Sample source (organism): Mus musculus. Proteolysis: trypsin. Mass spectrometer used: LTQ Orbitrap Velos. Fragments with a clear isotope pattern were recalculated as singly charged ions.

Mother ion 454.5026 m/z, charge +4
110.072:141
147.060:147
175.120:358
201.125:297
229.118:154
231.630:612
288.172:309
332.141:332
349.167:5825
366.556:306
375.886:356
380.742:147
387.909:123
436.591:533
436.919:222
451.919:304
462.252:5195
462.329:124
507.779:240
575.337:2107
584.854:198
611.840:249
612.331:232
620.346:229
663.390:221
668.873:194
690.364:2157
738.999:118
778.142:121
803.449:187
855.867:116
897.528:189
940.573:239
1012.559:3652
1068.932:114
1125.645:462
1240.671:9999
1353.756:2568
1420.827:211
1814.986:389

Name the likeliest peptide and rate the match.
[+229.1629]-FLNRHDLDLIC[+71.0371]R 99%

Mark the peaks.
imm(H) (110.07) | y1 (175.12) | internal-DL-CO (201.13) | internal-DL (229.12) | y3(2+) (231.63) | y4(2+) (288.17) | y2-NH3 (332.14) | y2 (349.17) | b7(3+) (375.89) | b4(2+) (380.74) | b9(3+) (451.92) | y3 (462.25) | a2 (462.33) | y4 (575.34) | b8-NH3(2+) (612.33) | b9-NH3(2+) (668.87) | y5 (690.36) | y6 (803.45) | b5 (897.53) | b6 (1012.56) | b7 (1125.65) | b8 (1240.67) | b9 (1353.76)

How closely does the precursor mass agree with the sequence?
The calculated m/z is 454.5029, so the error is -0.6 ppm.

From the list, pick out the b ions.
b4, b5, b6, b7, b8 and b9.